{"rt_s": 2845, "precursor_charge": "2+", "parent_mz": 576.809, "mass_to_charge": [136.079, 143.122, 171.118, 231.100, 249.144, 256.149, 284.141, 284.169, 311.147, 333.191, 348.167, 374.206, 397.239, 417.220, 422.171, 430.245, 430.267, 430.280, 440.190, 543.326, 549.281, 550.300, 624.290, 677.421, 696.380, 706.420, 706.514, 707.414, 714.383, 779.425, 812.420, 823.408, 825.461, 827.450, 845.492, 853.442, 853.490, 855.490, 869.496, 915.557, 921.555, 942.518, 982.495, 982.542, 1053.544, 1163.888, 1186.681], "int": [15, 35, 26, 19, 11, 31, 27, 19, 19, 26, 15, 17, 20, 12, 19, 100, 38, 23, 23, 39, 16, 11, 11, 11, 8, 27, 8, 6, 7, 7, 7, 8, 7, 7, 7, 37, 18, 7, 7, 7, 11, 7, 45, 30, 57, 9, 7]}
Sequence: VAEFYLPWK (very high)
Chemical formula: C59H81N11O13; Share of listed intensity explained: 47%; Species: Zea mays; Observed mass: 1151.603 Da
Explained peaks: y(3) 430.245, y(8) 1053.544, y(7) 982.495, y(4) 543.326, y(6) 853.442, a(2) 143.122, int PW-CO 256.149, int PW 284.141, b(2) 171.118, y(2) 333.191, int YLP 374.206

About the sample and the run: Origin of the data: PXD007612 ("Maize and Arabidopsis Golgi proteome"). Species listed for the study: Arabidopsis thaliana and Zea mays. Protease: trypsin. The instrument was TripleTOF 5600.